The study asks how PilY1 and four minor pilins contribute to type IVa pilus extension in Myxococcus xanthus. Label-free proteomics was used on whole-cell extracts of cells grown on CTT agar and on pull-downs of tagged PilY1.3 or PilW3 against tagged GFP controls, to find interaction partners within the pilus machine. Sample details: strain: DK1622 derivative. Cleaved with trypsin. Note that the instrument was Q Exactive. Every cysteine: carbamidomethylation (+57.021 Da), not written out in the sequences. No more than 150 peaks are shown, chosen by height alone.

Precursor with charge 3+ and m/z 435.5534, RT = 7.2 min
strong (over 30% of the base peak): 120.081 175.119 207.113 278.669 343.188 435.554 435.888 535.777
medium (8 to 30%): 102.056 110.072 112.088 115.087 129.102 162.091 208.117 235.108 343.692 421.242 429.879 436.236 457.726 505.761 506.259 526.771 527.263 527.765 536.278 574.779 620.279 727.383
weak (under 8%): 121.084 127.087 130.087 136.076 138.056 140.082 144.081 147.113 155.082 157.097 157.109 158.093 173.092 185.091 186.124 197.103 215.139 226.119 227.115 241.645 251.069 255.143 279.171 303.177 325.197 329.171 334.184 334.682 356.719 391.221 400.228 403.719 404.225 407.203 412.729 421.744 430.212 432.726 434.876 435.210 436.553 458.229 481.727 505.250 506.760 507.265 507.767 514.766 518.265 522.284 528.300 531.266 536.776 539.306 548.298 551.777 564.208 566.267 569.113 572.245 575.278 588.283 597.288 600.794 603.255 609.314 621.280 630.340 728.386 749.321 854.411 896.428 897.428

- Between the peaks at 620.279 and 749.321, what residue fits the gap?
  Observed difference: 129.042. Matching residue: glutamate (E). Residue mass: 129.043.

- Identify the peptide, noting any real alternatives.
  RSFGGDEGRPAR
ID confidence: confident

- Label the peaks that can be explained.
  175.12 y1 | 278.67 y5^2 | 343.19 y6^2 | 457.73 y9^2 | 531.27 y10^2 | 574.78 y11^2 | 505.25 b5 | 620.28 b6 | 749.32 b7 | 481.73 b9^2 | 157.11 y1-18 | 158.09 y1-17 | 325.20 y3-18 | 241.65 y4-17^2 | 539.31 y5-17 | 334.18 y6-18^2 | 896.43 y9-18 | 566.27 y11-17^2 | 227.12 b2-17 | 603.26 b6-17 | 429.88 precursor-17^3 | 435.55 precursor^3 | 102.06 imm. E | 112.09 imm. R-17 | 120.08 imm. F | 121.08 imm. F 13C | 279.17 y5^2 13C | 334.68 y6-18^2 13C | 343.69 y6^2 13C | 430.21 precursor-17^3 13C | 435.89 precursor^3 13C | 458.23 y9^2 13C | 575.28 y11^2 13C | 621.28 b6 13C | 897.43 y9-18 13C

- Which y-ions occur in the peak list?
  y1, y5, y6, y9, y10 and y11.

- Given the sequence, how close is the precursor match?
  The m/z calculates to 435.5533, so the error is +0.2 ppm.

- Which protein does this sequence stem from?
  Pseudouridine synthase (rluB, Q1D5Q2), residues 371 to 382.

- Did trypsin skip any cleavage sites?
  Missed sites: 1, after R1.